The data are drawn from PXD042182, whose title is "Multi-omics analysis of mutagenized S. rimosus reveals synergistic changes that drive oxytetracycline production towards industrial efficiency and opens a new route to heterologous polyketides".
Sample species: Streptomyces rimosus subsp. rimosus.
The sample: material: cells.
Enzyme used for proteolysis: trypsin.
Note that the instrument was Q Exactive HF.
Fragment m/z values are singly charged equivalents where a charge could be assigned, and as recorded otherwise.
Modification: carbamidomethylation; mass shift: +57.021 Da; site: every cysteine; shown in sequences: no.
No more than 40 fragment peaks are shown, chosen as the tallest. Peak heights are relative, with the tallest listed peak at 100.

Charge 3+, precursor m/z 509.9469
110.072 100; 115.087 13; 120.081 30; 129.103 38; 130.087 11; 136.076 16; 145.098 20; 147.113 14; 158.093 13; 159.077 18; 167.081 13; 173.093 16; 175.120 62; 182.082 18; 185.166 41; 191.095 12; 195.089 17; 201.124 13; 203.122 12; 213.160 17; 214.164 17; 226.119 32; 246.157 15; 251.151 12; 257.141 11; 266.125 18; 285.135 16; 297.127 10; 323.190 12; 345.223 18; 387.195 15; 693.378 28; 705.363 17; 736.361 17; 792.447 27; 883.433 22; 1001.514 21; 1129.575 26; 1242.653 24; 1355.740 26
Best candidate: TALLQSSGRPGDVAR (prob. 0.99)
Modifications: none
Theoretical neutral mass: 1526.8165 Da
Precursor mass error: +1.5 ppm
Backbone bonds with an ion: 7 of 14
Observed mass: 1526.819 Da
Residues whose order the peaks leave open: T1-A2, S6-D12
Ions assigned:
110.072 100 = unassigned; 115.087 13 = unassigned; 120.081 30 = unassigned; 129.103 38 = unassigned; 130.087 11 = unassigned; 136.076 16 = unassigned; 145.098 20 = a2; 147.113 14 = unassigned; 158.093 13 = y1-NH3; 159.077 18 = unassigned; 167.081 13 = unassigned; 173.093 16 = b2; 175.120 62 = y1; 182.082 18 = unassigned; 185.166 41 = unassigned; 191.095 12 = unassigned; 195.089 17 = unassigned; 201.124 13 = unassigned; 203.122 12 = unassigned; 213.160 17 = unassigned; 214.164 17 = unassigned; 226.119 32 = unassigned; 246.157 15 = y2; 251.151 12 = unassigned; 257.141 11 = unassigned; 266.125 18 = unassigned; 285.135 16 = unassigned; 297.127 10 = unassigned; 323.190 12 = unassigned; 345.223 18 = y3; 387.195 15 = unassigned; 693.378 28 = unassigned; 705.363 17 = unassigned; 736.361 17 = unassigned; 792.447 27 = unassigned; 883.433 22 = unassigned; 1001.514 21 = y10; 1129.575 26 = y11; 1242.653 24 = y12; 1355.740 26 = y13